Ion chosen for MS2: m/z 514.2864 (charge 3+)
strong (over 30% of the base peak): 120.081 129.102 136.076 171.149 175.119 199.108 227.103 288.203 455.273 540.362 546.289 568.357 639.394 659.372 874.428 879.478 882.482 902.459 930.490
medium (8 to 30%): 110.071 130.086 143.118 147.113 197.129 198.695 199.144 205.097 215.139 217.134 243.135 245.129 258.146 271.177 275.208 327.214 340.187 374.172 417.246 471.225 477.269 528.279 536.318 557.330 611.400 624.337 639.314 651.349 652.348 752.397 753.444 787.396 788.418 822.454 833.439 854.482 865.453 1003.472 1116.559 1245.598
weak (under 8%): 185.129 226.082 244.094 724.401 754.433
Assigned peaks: y1 +R = 175.119, y2 +I = 288.203, y3 +E = 417.246, y4 +E = 546.289, y5 +I = 659.372, y6 +E = 788.418, y7 +N = 902.459, b2 +[Carbamidomethyl]-RL = 327.214, b3 +Q = 455.273, b4 +L = 568.357, b5 +A = 639.394, b6 +N = 753.444, b7 +E = 882.482, y2-NH3 = 271.177, y4-H2O = 528.279, b7-NH3 = 865.453, a4 = 540.362, a5 = 611.400, a7 = 854.482
Likeliest peptide: [Carbamidomethyl]-RLQLANEIEEIR
How sure: moderate
Observed mass: 1539.837 Da

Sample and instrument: The sample under study is from Schistosoma mansoni. Experimental condition: material: esophageal fragment; time: adult, 45 days after mouse infection. Digestion was done with trypsin.